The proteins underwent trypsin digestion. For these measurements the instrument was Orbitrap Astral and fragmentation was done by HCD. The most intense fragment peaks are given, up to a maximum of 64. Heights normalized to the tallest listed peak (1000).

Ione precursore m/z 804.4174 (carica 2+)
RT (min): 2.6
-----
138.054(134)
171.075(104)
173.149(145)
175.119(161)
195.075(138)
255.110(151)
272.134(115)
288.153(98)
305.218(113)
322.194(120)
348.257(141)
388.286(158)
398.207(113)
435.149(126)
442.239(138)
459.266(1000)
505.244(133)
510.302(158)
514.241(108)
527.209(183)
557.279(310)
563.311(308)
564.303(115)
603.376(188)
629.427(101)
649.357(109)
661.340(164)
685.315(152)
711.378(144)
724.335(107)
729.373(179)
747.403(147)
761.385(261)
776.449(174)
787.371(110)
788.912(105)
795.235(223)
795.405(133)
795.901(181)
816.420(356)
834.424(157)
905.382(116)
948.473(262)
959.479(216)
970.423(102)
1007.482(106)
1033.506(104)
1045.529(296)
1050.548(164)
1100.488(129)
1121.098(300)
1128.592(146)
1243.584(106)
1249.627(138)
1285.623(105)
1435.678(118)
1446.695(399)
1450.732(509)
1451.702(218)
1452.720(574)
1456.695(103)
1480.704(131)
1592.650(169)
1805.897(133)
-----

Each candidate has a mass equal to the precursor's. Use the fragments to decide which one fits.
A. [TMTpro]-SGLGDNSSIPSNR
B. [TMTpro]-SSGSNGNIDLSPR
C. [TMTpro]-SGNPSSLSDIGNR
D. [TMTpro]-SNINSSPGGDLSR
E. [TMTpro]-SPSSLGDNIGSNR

C, that is, [TMTpro]-SGNPSSLSDIGNR.

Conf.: confident, 99%
Assigned peaks: y4 459.266, b6-H2O 816.420, y5-NH3 557.279, b3 563.311, y10 1045.529, y9 948.473, prec-NH3²⁺ 795.901, b5-H2O 729.373, y1 175.119, b6 834.424, b5 747.403, y4-NH3 442.239, prec-H2O²⁺ 795.405, y2-NH3 272.134, internal-SSL 288.153